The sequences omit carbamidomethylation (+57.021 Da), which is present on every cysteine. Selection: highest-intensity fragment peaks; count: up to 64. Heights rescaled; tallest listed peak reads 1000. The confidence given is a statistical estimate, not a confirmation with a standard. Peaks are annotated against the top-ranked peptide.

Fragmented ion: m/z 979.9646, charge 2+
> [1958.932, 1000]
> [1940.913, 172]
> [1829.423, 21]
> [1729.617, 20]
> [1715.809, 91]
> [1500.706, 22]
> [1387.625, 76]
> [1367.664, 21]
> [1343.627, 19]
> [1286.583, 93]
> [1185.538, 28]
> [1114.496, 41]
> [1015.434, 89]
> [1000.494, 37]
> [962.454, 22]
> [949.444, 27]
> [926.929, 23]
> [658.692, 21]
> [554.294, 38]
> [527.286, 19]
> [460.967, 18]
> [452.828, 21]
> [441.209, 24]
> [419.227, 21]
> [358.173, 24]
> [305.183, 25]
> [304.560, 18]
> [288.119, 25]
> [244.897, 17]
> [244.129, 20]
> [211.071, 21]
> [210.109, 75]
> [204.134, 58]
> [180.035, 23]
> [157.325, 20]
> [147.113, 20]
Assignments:
1958.932 prec
1286.583 y13
1715.809 y17
1015.434 y10
1387.625 y14
204.134 y2
1114.496 y11
554.294 b6-H2O
1185.538 y12
305.183 y3
288.119 internal ETG
441.209 b5-H2O
358.173 b4
1500.706 y15
419.227 y4
147.113 y1
244.129 b3
Top candidate: SGVNTLTTAVGEETGTNTGK with a sodium ion in place of a proton (+21.982 Da) (unlocalised) - very likely, 90%
Protein: Uncharacterized protein (NVIE_016740, A0A060HS03); Protein positions: 882-901; Precursor neutral mass: 1957.915 Da

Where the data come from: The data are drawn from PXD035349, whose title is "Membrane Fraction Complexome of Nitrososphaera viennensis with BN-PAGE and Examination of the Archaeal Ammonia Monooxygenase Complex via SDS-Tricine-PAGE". The analysed material came from Nitrososphaera viennensis EN76. The sample: strain: EN76; material: membrane fraction; medium: freshwater medium with ammonium chloride and pyruvate; setting: continuous bioreactor culture; extract: n-dodecyl-beta-D-maltoside solubilised membrane proteins, gel bands. enzyme=trypsin. The measurements were made on Q Exactive HF. Peaks come from MaxQuant's processed lists, in which most multiply charged fragments are given as 1+.